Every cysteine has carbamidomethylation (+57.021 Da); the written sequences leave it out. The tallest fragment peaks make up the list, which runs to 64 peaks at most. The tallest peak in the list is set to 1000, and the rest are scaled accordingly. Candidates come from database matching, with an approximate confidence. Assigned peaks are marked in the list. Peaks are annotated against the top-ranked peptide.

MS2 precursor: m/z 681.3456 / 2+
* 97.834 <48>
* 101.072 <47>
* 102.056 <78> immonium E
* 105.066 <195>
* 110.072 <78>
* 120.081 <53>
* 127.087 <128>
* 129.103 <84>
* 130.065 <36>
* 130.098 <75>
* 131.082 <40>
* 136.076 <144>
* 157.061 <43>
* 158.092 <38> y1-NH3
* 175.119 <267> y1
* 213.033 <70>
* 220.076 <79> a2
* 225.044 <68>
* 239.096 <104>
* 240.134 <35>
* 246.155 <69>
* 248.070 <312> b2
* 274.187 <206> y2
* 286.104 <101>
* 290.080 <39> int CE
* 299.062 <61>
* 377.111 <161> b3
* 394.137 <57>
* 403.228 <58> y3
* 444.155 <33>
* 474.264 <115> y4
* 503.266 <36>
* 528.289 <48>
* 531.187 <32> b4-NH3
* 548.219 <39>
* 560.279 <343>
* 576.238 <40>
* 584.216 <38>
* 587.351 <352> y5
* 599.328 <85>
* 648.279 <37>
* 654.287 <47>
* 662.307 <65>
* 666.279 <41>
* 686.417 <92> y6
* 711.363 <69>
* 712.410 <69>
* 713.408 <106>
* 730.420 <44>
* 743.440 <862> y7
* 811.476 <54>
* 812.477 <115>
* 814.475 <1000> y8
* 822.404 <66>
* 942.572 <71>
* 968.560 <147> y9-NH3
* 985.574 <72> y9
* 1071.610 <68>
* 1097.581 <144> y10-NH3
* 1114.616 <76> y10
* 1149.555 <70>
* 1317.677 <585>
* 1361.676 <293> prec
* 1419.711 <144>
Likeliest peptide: SCEK[+43.0058]AGVLAEVR
Est. probability: 90%
PTMs: carbamylation on K4
Chemical formula: C55H96N18O20S
Precursor mass error: -0.2 ppm
Explained intensity: 53%
Cleavages seen: 10 of 11
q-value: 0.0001
Precursor neutral mass: 1360.677 Da

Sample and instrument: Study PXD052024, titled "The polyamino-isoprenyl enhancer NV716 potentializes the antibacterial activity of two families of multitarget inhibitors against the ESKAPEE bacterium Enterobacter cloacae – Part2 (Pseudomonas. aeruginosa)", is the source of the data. This sample is of Pseudomonas aeruginosa BWHPSA046 origin. Sample conditions: strain: PAO1; material: total cell lysate; extract: streptavidin enrichment of desthiobiotin-clicked proteins. Digested with trypsin. The peptides were measured on Q Exactive Plus. Peaks come from MaxQuant's processed lists, in which most multiply charged fragments are given as 1+.